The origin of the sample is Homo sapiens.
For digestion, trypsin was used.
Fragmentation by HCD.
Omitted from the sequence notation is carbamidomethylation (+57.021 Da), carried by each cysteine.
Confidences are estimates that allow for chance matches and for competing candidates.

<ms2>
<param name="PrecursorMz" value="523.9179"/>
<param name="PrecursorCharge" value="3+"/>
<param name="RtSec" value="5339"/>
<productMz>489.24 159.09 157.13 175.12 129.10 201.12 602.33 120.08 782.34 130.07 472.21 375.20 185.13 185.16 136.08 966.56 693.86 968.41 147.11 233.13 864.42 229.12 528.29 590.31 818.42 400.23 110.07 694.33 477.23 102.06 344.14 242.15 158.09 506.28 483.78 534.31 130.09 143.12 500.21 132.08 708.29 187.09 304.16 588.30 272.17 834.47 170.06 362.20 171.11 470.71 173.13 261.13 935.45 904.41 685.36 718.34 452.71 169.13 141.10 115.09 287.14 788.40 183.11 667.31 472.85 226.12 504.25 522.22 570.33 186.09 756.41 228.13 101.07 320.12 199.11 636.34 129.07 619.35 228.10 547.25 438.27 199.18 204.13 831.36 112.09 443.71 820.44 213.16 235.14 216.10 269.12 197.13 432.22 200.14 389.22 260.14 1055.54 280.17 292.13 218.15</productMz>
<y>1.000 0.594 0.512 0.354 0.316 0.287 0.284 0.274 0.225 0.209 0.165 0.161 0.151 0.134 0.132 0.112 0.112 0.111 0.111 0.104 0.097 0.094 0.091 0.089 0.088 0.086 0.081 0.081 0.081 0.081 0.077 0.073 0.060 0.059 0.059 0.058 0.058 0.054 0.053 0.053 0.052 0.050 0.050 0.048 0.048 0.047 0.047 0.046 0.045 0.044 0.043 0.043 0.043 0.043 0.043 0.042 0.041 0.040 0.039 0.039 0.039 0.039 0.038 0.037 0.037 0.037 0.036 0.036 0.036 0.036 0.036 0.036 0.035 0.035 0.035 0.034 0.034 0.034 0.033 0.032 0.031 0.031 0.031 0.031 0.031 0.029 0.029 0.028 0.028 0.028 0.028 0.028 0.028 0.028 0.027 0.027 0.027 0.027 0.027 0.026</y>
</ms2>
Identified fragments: [(175.12, "y1+"), (304.16, "y2+"), (375.20, "y3+"), (489.24, "y4+"), (602.33, "y5+"), (788.40, "y6+"), (261.13, "b2+"), (389.22, "b3+"), (504.25, "b4+"), (667.31, "b5+"), (782.34, "b6+"), (968.41, "b7+"), (158.09, "y1-NH3+"), (287.14, "y2-NH3+"), (472.21, "y4-NH3+"), (443.71, "y7-NH3++"), (197.13, "b2-CH4SO+"), (718.34, "b6-CH4SO+"), (233.13, "a2+"), (522.22, "internal KDYD"), (102.06, "imm. E"), (112.09, "imm. R-NH3"), (136.08, "imm. Y"), (159.09, "imm. W")]
Likeliest peptide: M[Oxidation]LKDYDWINAER (99%)
Mods: oxidation on M1 | Chemical formula: C69H104N18O22S | Intensity explained: 41% | Backbone bonds with an ion: 10 of 11 | From protein: Structural maintenance of chromosomes protein 2 (SMC2, O95347) | Protein positions: 934-945 | Measured neutral mass: 1568.732 Da | Order not fixed by the main ion series: M1-L2